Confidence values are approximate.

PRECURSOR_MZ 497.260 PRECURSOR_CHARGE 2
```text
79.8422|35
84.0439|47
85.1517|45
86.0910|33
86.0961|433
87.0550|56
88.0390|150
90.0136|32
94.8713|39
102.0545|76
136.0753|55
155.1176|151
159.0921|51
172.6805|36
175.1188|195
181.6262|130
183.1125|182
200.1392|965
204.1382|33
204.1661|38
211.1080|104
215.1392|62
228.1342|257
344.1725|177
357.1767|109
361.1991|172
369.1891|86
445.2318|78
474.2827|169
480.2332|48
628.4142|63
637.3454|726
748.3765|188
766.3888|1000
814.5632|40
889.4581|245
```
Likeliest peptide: NLEYIWR (prob. 0.99)
Mods: none
Matched intensity: 76%
Cleavages seen: 5 of 6
Observed mass: 992.505 Da
Order not shown by the fragments: N1-L2
Identified fragments:
imm(E-H2O): 84.04
imm(L/I): 86.10
a_1+: 87.06
imm(E): 102.05
imm(Y): 136.08
imm(W): 159.09
y_1+: 175.12
a_2+: 200.14
b_2-NH3+: 211.11
b_2+: 228.13
y_2-NH3+: 344.17
b_3+: 357.18
y_2+: 361.20
y_3+: 474.28
y_4+: 637.35
y_5-H2O+: 748.38
y_5+: 766.39

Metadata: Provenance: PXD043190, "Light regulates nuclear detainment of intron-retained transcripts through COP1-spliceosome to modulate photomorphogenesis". The specimen is from Arabidopsis thaliana. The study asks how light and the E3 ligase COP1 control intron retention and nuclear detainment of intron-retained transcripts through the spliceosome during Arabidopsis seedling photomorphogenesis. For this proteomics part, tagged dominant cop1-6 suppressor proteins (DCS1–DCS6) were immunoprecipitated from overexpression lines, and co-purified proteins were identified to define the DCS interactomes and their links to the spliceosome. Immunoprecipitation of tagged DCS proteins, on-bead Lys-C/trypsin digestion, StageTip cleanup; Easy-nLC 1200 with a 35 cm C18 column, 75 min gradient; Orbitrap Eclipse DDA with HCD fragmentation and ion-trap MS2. Experimental condition: genotype: DCS2 overexpression (YFP tag); treatment: immunoprecipitation bait DCS2 (YFP tag). Protease for the digest: trypsin. Peptides were fragmented with HCD.